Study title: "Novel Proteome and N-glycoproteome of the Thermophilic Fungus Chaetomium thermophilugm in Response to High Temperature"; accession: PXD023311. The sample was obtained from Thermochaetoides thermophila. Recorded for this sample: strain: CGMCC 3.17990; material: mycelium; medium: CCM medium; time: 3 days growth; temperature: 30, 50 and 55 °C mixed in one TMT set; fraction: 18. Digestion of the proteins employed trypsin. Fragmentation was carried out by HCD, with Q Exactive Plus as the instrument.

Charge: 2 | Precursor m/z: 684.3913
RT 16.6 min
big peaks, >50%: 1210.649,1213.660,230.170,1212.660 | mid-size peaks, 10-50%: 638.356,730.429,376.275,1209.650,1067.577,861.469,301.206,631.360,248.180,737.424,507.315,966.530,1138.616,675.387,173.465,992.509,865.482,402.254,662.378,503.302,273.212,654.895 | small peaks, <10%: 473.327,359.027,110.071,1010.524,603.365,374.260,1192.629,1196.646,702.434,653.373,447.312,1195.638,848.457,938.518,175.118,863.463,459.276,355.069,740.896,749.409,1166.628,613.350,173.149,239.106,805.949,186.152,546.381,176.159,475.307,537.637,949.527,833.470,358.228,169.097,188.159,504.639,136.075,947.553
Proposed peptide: [TMT6plex]-ATTQVMMK[TMT6plex] (near certain)
Mods: a TMT 6/10/11-plex tag on the N-terminus and a TMT 6/10/11-plex tag on K8
Error: -2.8 ppm
Backbone bonds with an ion: 7 of 7
Taxon: Chaetomium thermophilum
Precursor neutral mass: 1366.768 Da
Order not shown by the fragments: none
Assignments:
230.170: tag ion
273.212: a1
301.206: b1
374.260: a2
376.275: y1
402.254: b2
475.307: a3
503.302: b3
507.315: y2
603.365: a4
613.350: b4-18
631.360: b4
638.356: y3
675.387: precursor-18^2+
702.434: a5
730.429: b5
737.424: y4
833.470: a6
848.457: y5-17
861.469: b6
865.482: y5
966.530: y6
992.509: b7
1067.577: y7